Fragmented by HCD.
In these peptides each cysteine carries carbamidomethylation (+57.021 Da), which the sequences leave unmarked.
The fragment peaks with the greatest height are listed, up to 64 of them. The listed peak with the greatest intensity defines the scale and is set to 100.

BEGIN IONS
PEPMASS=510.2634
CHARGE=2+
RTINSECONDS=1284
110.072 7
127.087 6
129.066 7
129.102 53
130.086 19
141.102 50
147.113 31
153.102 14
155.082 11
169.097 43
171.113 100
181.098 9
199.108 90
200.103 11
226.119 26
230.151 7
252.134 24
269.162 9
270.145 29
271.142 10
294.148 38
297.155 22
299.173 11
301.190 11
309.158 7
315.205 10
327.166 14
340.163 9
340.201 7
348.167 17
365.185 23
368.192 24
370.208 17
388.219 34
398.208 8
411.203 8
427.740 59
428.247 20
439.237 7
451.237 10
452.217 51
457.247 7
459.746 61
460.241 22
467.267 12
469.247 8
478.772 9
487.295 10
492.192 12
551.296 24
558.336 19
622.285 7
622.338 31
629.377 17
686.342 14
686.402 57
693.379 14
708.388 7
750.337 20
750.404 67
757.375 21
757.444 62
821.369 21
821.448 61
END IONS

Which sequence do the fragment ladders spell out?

The precursor appears at m/z 510.2634 with charge 2+; its neutral mass is 1018.512 Da.

Take water plus a proton (19.018) as the start and read the y series from the C-terminus:
y1 147.113: +128.095 = K
y2 294.148: +147.035 = M(+15.99)
y3 365.185: +71.037 = A
y4 452.217: +87.032 = S
Whole peptide (MH+) minus the last y ion: 567.30 = unidentified residues

b ladder (N-terminus first), start = proton (1.007):
b2 199.108: +198.101 = possibly P + T (order not shown)
b3 270.145: +71.037 = A
b4 327.166: +57.021 = G
b5 398.208: +71.042 = A

Between the cleavages of b 398.208 and y 452.217, by the precursor mass: 170.10 = possibly A + V, or G + L/I (order not shown)

These steps get as far as [198.101 Da]AGA[170.10 Da]SAM(+15.99)K, leaving the gaps open.

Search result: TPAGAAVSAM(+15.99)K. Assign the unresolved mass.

Gap 198.101 -> TP (198.100)
Gap 170.10 -> AV (170.106)
Calculated mass 1018.512 Da; observed 1018.512 Da.

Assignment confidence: 99%
Fragment annotation:
* 129.102 = y1-H2O
* 130.086 = y1-NH3
* 147.113 = y1
* 171.113 = a2
* 181.098 = b2-H2O
* 199.108 = b2
* 200.103 = internal AGA
* 226.119 = internal PAG
* 230.151 = y2-CH4SO
* 252.134 = b3-H2O
* 270.145 = b3
* 271.142 = internal AGAA
* 294.148 = y2
* 297.155 = internal PAGA
* 299.173 = a4
* 301.190 = y3-CH4SO
* 309.158 = b4-H2O
* 327.166 = b4
* 365.185 = y3
* 368.192 = internal PAGAA
* 370.208 = a5
* 388.219 = y4-CH4SO
* 398.208 = b5
* 452.217 = y4